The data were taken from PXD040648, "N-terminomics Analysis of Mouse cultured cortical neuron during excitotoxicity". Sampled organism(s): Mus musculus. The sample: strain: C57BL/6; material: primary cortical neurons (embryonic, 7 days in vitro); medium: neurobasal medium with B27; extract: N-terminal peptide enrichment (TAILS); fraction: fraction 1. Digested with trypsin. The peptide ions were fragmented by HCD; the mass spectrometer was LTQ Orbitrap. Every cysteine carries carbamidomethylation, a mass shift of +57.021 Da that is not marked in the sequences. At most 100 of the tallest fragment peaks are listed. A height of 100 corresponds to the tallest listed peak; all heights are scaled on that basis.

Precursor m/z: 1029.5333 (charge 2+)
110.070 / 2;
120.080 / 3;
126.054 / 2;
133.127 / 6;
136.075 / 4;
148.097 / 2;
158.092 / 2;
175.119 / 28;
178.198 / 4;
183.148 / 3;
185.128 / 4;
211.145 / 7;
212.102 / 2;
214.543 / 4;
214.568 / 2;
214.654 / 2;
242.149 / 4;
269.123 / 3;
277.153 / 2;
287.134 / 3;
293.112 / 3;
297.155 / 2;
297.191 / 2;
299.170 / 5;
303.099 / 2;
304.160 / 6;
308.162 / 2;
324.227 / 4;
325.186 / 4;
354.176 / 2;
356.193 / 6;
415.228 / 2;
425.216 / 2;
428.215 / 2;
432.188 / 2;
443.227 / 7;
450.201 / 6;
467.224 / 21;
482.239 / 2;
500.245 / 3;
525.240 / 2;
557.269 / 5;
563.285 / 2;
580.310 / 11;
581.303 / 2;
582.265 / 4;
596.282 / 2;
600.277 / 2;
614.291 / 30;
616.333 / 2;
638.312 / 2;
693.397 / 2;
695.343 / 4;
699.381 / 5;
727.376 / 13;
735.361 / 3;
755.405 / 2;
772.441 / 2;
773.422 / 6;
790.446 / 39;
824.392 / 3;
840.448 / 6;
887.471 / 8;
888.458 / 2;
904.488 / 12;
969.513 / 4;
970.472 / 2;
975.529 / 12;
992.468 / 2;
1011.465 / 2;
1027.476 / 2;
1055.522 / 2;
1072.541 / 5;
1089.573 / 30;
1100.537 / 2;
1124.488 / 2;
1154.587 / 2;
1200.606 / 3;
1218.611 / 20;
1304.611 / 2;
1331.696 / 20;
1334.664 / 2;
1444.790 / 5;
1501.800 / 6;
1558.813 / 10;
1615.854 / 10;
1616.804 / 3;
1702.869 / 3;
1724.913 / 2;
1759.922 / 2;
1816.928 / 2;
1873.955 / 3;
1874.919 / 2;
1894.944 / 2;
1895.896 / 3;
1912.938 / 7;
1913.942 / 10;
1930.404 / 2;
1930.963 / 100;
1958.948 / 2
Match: [+28.0313]-VGGGGSGGGLLENANPLIYER
Conf.: highly likely
Modified residues: dimethylation on the N-terminus
Calculated monoisotopic mass: 2057.0542 Da
Mass error: -1.0 ppm
Explained intensity: 84%
Backbone bonds with an ion: 20 of 20
Source protein: Cytosolic iron-sulfur assembly component 2B (Ciao2b, Q9D187)
Position in protein: 2-22
Assignments: y1 175.119, y2 304.160, y3 467.224, y4 580.310, y5 693.397, y6 790.446, y7 904.488, y8 975.529, y9 1089.573, y10 1218.611, y11 1331.696, y12 1444.790, y13 1501.800, y14 1558.813, y15 1615.854, y16 1702.869, y17 1759.922, y18 1816.928, y19 1873.955, y20 1930.963, b2 185.128, b3 242.149, b4 299.170, b5 356.193, b6 443.227, b7 500.245, b8 557.269, b9 614.291, b10 727.376, b11 840.448, b12 969.513, b14 1154.587, y1-17 158.092, y2-17 287.134, y3-17 450.201, y4-17 563.285, y6-18 772.441, y6-17 773.422, y7-17 887.471, y9-17 1072.541, y10-18 1200.606, y20-18 1912.938, y20-17 1913.942, b6-18 425.216, b7-18 482.239, b9-18 596.282, a6 415.228, a10 699.381, int. PL-28 183.148, int. PL 211.145, int. NP 212.102, int. IY 277.153, int. YE 293.112, int. PLI 324.227, int. NPL 325.186, int. LENA 428.215, int. PLIYE 616.333, Y immonium 136.075